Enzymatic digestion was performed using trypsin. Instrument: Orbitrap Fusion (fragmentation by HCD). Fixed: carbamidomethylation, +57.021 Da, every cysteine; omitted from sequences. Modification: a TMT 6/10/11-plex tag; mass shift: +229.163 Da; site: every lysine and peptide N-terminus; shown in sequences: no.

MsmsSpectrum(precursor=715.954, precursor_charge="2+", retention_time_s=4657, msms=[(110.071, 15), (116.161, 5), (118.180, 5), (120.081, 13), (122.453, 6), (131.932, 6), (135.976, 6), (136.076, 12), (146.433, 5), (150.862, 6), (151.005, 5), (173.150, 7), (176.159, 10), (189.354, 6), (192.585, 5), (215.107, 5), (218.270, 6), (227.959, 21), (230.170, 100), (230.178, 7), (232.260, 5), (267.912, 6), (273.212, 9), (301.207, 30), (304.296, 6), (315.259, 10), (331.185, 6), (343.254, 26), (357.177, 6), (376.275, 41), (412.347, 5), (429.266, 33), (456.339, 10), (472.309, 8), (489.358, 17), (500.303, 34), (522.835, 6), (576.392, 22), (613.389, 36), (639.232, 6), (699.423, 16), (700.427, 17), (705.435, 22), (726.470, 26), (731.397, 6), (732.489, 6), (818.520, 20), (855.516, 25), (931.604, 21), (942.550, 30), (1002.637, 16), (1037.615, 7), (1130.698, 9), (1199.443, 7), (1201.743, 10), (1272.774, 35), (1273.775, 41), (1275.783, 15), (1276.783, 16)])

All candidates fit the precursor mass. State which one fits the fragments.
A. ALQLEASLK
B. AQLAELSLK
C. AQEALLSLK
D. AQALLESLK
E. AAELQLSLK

Answer: D

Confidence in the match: very strong
Explained peaks: 376.275 -> y1, 489.358 -> y2, 576.392 -> y3, 705.435 -> y4, 818.520 -> y5, 931.604 -> y6, 1002.637 -> y7, 1130.698 -> y8, 301.207 -> b1, 429.266 -> b2, 500.303 -> b3, 613.389 -> b4, 726.470 -> b5, 855.516 -> b6, 942.550 -> b7, 1037.615 -> b8-H2O, 273.212 -> a1, 472.309 -> a3, 230.170 -> whole tag